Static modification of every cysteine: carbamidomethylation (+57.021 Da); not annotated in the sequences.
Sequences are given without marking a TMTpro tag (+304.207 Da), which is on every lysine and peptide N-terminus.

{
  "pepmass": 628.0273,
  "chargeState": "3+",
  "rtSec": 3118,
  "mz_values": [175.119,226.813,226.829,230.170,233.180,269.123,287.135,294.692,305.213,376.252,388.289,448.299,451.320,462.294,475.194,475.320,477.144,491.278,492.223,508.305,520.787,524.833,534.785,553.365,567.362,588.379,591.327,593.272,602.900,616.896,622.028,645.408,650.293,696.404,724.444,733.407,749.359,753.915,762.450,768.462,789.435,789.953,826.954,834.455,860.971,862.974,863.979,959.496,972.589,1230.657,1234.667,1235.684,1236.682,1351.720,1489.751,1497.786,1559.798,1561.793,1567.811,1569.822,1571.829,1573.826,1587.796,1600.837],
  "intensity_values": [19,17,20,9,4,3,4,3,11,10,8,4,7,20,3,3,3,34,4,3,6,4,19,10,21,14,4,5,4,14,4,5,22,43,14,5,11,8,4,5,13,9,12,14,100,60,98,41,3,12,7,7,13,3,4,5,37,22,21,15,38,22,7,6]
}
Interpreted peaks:
175.119  y1 +R
492.223  y4 +GME
593.272  y5 +T
650.293  y6 +G
749.359  y7 +V
959.496  y9 +PL
696.404  y10²⁺ +K
753.915  y11²⁺ +D
376.252  b1 +A
491.278  b2 +D
462.294  b3²⁺ +K
567.362  b5²⁺ +PL
616.896  b6²⁺ +V
645.408  b7²⁺ +G
724.444  b9²⁺ +TG
287.135  y2-NH3
475.194  y4-NH3
622.028  p-H2O³⁺
305.213  tag ion
Proposed peptide: ADKPLVGTGMER - secure, 99%
Precursor error: -2.0 ppm
Observed mass: 1881.060 Da

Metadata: The proteins had been digested by trypsin. Data acquired on Orbitrap Fusion Lumos.